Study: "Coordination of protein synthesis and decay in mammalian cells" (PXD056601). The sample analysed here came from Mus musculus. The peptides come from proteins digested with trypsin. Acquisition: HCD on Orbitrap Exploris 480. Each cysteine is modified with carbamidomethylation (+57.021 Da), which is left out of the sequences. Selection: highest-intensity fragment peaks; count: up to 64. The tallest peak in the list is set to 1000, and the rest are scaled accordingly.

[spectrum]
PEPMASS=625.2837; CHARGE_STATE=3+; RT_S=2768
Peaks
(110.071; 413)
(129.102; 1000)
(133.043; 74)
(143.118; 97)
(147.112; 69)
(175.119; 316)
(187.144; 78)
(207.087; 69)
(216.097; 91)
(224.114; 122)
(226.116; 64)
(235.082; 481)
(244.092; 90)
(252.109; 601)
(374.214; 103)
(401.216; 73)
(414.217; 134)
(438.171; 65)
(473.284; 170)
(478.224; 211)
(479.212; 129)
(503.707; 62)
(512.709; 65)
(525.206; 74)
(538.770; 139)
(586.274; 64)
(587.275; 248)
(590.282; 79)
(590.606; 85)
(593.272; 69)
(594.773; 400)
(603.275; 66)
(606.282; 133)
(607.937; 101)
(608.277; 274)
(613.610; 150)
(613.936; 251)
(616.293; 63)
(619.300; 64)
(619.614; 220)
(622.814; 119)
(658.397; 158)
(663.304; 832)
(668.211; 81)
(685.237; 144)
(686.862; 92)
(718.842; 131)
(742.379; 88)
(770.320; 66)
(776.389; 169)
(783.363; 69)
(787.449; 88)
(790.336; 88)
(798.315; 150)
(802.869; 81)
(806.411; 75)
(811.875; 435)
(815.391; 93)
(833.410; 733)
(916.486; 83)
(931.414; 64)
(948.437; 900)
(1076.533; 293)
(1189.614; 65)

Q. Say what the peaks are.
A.
175.119,y(1)
478.224,y(4)
606.282,y(5)
663.304,y(6)
776.389,y(7)
833.410,y(8)
948.437,y(9)
1076.533,y(10)
538.770,y(10)++
1189.614,y(11)
718.842,y(13)++
783.363,y(14)++
811.875,y(15)++
587.275,y(16)+++
252.109,b(2)
438.171,b(4)
525.206,b(5)
685.237,b(6)
798.315,b(7)
931.414,y(9)-NH3
802.869,y(15)-H2O++
235.082,b(2)-NH3
668.211,b(6)-NH3
512.709,b(9)-NH3++
224.114,a(2)
770.320,a(7)
619.614,precursor-NH3+++
216.097,int(QS)
110.071,immonium H
133.043,immonium C(cam)

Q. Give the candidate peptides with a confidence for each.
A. NHGESCLKDGLGQSSER
How sure: firm, 99%